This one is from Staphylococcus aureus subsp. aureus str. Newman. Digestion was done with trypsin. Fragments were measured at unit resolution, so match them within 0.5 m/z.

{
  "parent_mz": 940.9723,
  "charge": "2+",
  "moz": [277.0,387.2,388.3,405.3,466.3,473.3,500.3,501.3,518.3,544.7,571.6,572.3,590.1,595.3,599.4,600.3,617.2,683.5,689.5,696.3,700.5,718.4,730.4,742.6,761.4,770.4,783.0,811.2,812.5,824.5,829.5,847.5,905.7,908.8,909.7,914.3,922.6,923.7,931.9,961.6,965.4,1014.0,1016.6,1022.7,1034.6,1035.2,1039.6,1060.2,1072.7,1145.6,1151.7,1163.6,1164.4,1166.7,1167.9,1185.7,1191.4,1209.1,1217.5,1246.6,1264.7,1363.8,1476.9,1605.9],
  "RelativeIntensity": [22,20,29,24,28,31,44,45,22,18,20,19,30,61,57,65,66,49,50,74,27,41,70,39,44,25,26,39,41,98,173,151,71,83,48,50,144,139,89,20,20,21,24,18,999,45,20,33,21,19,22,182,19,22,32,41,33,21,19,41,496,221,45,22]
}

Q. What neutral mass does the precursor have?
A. 1879.930 Da, obtained as 2 × (m/z − 1.00728).

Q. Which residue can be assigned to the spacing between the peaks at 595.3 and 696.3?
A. The gap equals 101.0 and corresponds to threonine (T), which has a residue mass of 101.0.

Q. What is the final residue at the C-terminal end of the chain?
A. Residue: arginine (R).

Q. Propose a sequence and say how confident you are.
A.
* QFEIVTEPIQTEQYR (confident)

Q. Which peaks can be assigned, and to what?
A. b3-H2O 387.2, b3-NH3 388.3, b3 405.3, y3 466.3, b4-H2O 500.3, b4-NH3 501.3, b4 518.3, y4 595.3, b5-H2O 599.4, b5-NH3 600.3, b5 617.2, y5 696.3, b6-H2O 700.5, b6 718.4, y6 824.5, b7-H2O 829.5, b7 847.5, precursor-H2O++ 931.9, y8-H2O 1016.6, y8 1034.6, b9-H2O 1039.6, y9-H2O 1145.6, y9 1163.6, y9 isotope 1164.4, b10 1185.7, y10-H2O 1246.6, y10 1264.7, y11 1363.8, y12 1476.9, y13 1605.9